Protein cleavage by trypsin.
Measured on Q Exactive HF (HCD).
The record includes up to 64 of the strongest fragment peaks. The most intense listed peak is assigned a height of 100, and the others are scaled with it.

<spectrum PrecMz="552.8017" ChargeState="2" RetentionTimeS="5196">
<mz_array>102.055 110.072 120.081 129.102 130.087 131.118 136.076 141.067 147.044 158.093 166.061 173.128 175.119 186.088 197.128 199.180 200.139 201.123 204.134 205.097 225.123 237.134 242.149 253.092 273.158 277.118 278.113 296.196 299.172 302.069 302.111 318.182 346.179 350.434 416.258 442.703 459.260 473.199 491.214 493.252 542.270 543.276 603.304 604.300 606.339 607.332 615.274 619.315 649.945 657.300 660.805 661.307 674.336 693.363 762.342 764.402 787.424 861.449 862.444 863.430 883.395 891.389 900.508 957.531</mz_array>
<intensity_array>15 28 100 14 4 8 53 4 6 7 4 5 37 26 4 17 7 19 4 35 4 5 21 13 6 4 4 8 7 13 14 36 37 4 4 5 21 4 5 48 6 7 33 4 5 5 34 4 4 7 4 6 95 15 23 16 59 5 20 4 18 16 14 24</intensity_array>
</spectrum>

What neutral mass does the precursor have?
Neutral mass: 1103.589 Da; formula: (m/z − 1.00728) × 2.

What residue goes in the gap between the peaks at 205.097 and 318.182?
Observed 113.085, residue mass 113.084, matched to leucine or isoleucine (L/I).

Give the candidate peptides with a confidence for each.
FGLLANWQR [secure, 99%]

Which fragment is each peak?
imm F = 120.081, y5 = 674.336, y6 = 787.424, y1 = 175.119, b3 = 318.182, b2 = 205.097, y4 = 603.304, int(AN) = 186.088, y8 = 957.531, y7 = 900.508, int(LAN) = 299.172, y1-17 = 158.093
Probable co-eluting peptide: RDDIDFEASLFGNR [z=3] - y4 = 493.252, y5 = 606.339, b5 = 615.274, b6 = 762.342, y7 = 764.402, b7 = 891.389